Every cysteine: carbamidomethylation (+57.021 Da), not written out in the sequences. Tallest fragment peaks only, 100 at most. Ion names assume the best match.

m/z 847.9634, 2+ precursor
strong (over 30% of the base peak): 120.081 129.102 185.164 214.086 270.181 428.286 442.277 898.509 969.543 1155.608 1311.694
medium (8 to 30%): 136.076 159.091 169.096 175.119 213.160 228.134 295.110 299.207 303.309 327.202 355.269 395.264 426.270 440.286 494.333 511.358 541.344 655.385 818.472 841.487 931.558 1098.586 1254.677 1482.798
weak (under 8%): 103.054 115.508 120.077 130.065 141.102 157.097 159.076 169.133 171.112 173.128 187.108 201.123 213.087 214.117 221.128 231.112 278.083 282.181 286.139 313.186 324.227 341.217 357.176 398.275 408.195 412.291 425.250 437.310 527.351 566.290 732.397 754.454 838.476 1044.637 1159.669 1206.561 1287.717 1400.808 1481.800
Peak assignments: 428.286 is y(4); 527.351 is y(5) +V; 818.472 is y(8) +GSF; 931.558 is y(9) +L; 1044.637 is y(10) +L; 1159.669 is y(11) +D; 1287.717 is y(12) +Q; 1400.808 is y(13) +L; 295.110 is b(2) +FM[+15.9949]; 408.195 is b(3) +L; 129.102 is y(1)-H2O; 231.112 is b(2)-CH4SO; 120.081 is immonium F
Best candidate: FM[+15.9949]LQDLLGSFVPALK
P(correct): 99%
Alternative assignments: -
Matched intensity: 20% | Bonds covered: 8 of 14 | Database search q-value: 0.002 | Measured neutral mass: 1693.912 Da | Stretches of unproven order: F1-M2, G8-F10, P12-K15

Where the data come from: For digestion, trypsin was used. Tandem mass spectra were obtained on Q Exactive HF.